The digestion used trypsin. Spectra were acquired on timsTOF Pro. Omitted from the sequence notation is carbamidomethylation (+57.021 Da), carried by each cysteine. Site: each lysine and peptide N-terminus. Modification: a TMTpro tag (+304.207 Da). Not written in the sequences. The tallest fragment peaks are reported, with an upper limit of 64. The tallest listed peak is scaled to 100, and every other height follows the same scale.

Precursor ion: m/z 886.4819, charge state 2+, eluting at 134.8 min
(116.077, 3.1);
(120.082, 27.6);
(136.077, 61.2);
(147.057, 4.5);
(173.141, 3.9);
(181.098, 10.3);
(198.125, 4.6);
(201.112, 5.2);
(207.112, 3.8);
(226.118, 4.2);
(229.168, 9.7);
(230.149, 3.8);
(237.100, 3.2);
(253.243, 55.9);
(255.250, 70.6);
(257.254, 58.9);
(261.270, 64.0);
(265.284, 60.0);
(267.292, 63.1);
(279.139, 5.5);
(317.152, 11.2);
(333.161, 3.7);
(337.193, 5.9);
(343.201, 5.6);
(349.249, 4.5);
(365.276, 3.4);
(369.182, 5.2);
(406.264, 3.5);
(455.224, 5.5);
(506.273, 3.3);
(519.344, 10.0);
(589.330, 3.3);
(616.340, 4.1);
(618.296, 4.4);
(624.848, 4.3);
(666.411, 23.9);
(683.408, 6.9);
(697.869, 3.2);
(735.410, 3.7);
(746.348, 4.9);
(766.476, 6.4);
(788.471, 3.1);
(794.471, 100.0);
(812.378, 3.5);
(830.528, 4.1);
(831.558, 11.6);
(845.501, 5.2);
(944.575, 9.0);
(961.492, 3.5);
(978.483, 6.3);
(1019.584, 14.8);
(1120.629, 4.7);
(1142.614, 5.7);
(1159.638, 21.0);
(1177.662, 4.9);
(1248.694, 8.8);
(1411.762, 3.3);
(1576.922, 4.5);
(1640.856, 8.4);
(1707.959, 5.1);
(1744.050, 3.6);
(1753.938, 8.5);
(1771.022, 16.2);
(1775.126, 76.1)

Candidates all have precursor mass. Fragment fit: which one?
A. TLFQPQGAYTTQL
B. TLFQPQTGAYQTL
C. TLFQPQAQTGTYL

Option B: TLFQPQTGAYQTL.

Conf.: very high, 99%
Peak identities: y9 978.483 | b1 406.264 | b2 519.344 | b3 666.411 | b4 794.471 | b6 1019.584 | b7 1120.629 | b8 1177.662 | b9 1248.694 | b10 1411.762 | b12 1640.856 | y3-H2O 343.201 | b8-H2O 1159.638 | a4 766.476 | int(QPQT) 455.224 | immonium F 120.082 | immonium Y 136.077